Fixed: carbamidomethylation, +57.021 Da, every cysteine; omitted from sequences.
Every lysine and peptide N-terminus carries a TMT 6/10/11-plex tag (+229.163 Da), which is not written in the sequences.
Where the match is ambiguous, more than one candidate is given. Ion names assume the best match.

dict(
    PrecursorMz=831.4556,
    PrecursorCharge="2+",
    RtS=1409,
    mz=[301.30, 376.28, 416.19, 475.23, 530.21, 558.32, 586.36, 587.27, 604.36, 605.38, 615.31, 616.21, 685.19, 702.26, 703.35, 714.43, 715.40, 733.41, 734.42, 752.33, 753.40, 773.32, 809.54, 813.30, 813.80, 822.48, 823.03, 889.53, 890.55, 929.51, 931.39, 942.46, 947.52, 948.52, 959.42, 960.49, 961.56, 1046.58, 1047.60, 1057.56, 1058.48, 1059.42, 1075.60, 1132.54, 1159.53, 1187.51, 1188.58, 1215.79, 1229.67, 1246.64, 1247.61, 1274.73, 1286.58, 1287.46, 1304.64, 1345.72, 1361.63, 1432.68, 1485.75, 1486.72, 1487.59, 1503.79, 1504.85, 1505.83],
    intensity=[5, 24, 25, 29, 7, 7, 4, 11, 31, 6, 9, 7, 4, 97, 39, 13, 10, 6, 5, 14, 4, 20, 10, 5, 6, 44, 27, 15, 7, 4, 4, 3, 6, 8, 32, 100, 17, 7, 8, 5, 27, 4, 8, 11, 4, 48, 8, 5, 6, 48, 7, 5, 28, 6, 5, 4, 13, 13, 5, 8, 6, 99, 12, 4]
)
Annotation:
960.49  y6
702.26  b5
1187.51  b9
1246.64  y9
822.48  precursor-H2O²⁺
959.42  b7
604.36  y3
475.23  y2
1286.58  b10
1058.48  b8
416.19  b2
376.28  y1
773.32  b6
961.56  y6 M+1
889.53  y5
1361.63  y10
1132.54  y8
587.27  b4
1075.60  y7
1188.58  b9 M+1
1247.61  y9 M+1
530.21  b3
890.55  y5 M+1
605.38  y3 M+1
1287.46  b10 M+1
1229.67  y9-NH3
1057.56  y7-H2O
301.30  b1
586.36  y3-H2O
1059.42  b8 M+1
931.39  a7
685.19  b5-NH3
1159.53  a9
Candidate sequences:
  ADNGDAWVEVK - 99%
PTMs: only the fixed ones
Elemental formula: C68[13C]8H118N16[15N]2O23
Theoretical neutral mass: 1660.8826 Da
Error: +8.4 ppm
Share of listed intensity explained: 66%
Cleavages seen: 10 of 10
From protein: Chaperone protein DnaK (dnaK, P0A6Z0)
Cleavage: one end was not made by the enzyme
Residues the ladder does not order: none

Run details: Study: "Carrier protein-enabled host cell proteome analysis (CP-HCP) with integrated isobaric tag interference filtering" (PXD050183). Organism of origin: Escherichia coli. Experimental condition: strain: DH5-alpha; material: cell lysate digest; medium: LB broth. The sample was digested using trypsin. Instrument: Orbitrap Fusion (fragmentation by CID). Fragment masses are of low resolution, good to about 0.5 m/z.